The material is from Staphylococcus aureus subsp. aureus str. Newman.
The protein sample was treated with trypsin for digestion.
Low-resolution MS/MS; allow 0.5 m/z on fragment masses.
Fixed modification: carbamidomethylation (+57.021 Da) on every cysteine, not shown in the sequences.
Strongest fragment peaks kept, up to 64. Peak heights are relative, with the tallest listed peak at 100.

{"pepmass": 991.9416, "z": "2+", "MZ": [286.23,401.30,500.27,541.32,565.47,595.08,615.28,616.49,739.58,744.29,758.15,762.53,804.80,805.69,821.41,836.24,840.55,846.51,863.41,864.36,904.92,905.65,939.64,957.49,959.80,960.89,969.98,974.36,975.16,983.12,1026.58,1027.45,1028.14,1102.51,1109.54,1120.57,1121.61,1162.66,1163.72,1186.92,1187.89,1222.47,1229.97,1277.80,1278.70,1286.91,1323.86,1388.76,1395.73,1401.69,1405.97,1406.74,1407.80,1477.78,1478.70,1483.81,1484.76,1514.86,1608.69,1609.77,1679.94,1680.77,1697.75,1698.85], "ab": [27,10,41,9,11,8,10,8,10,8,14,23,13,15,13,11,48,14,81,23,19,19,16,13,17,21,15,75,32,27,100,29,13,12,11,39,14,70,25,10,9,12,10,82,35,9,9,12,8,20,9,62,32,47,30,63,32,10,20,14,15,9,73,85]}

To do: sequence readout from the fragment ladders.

With m/z 991.9416 and charge 2+, the precursor has a neutral mass of 1981.869 Da.

From the C-terminus, the y series, with water plus one proton (19.018) as its origin:
y? 401.30: +382.28 = an unread stretch
y? 500.27: +98.97 = V
y? 615.28: +115.01 = D
y? 762.53: +147.25 = F
y? 863.41: +100.88 = T
y? 1026.58: +163.17 = Y
y? 1162.66: +136.08 = an unread stretch
y? 1277.80: +115.14 = D
y? 1406.74: +128.94 = E
y? 1477.78: +71.04 = A
y? 1608.69: +130.91 = M
y? 1679.94: +71.25 = A
Last y ion to MH+: 302.94 = a gap that could be F + R, or M(+15.99) + R

The b series is read from the N-terminus and starts from a proton (1.007):
b? 821.41: +820.40 = an unread stretch
b? 957.49: +136.08 = an unread stretch
b? 1120.57: +163.08 = Y
b? 1483.81: +363.24 = an unread stretch
b? 1697.75: +213.94 = a gap that could be D + V, or L/I + T
Remainder from the last b ion to MH+ minus water: 267.12 = an unread stretch

b 1697.75 plus y 401.30 differs from the neutral mass plus two protons by 115.17 = D

From these steps alone: <gap 302.94>AMAED<gap 136.08>YTFDVD<gap 267.12>.

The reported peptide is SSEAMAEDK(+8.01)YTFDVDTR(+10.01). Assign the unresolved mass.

302.94: SSE, 303.107 by calculation
136.08: K(+8.01), 136.109 by calculation
267.12: TR(+10.01), 267.157 by calculation
Whole peptide: calculated 1981.869 Da, measured 1981.869.

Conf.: 99%
Labelled peaks: 286.23 = y2 or b3-H2O, 401.30 = y3, 500.27 = y4, 615.28 = y5, 739.58 = y12 2+, 762.53 = y6, 821.41 = b8, 840.55 = y14 2+, 846.51 = y7-NH3, 863.41 = y7, 864.36 = y7 M+1, 904.92 = y15 2+, 957.49 = b9, 983.12 = prec-H2O 2+, 1026.58 = y8, 1027.45 = y8 M+1, 1102.51 = b10-H2O, 1120.57 = b10, 1121.61 = b10 M+1, 1162.66 = y9, 1163.72 = y9 M+1, 1277.80 = y10, 1278.70 = y10 M+1, 1388.76 = y11-H2O, 1406.74 = y11, 1407.80 = y11 M+1, 1477.78 = y12, 1478.70 = y12 M+1, 1483.81 = b13, 1484.76 = b13 M+1, 1608.69 = y13, 1609.77 = y13 M+1, 1679.94 = y14, 1697.75 = b15, 1698.85 = b15 M+1